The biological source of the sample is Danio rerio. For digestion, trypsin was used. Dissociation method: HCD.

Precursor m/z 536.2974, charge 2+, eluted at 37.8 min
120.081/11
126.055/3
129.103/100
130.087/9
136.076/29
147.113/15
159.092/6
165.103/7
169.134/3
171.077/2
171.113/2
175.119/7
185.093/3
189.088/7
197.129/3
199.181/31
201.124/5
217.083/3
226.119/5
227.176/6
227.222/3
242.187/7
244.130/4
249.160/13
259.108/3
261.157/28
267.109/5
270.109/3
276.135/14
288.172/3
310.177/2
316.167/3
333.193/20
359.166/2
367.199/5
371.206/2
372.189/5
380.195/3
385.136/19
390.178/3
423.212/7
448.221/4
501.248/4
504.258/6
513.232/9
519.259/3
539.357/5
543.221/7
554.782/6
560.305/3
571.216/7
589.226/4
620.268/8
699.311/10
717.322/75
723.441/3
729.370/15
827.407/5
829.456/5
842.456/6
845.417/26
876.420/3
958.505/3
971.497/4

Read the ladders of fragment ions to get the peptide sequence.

The precursor ion (m/z 536.2974, charge 2+) has a neutral mass of 1070.580 Da.

y fragments, read from the C-terminus, starting with one water and one proton (19.018):
y1 147.113: +128.095 = K
y2 333.193: +186.080 = W
y3 448.221: +115.028 = D
y5 620.268: +172.047 = perhaps D + G (order unknown)
y6 717.322: +97.054 = P
y7 845.417: +128.095 = K
y8 958.505: +113.088 = L/I
Between the last y ion and the whole peptide (MH+): 113.08 = L/I

Reading, N- to C-terminus: LLKP(172.047 Da)DWK (unresolved stretches are given as masses). I and L are not distinguished.

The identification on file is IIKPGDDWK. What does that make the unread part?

The gap of 172.047 is GD, calculated 172.048.
The peptide's calculated mass is 1070.576 Da.

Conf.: 0.99
Fragment assignments: [(129.103, "y1-H2O"), (130.087, "y1-NH3"), (147.113, "y1"), (159.092, "imm. W"), (199.181, "a2"), (227.176, "b2"), (270.109, "int PGD"), (316.167, "y2-NH3"), (333.193, "y2"), (359.166, "y6^2"), (385.136, "int PGDD"), (423.212, "y7^2"), (448.221, "y3"), (571.216, "int PGDDW"), (620.268, "y5"), (699.311, "y6-H2O"), (717.322, "y6"), (827.407, "y7-H2O"), (845.417, "y7"), (958.505, "y8")]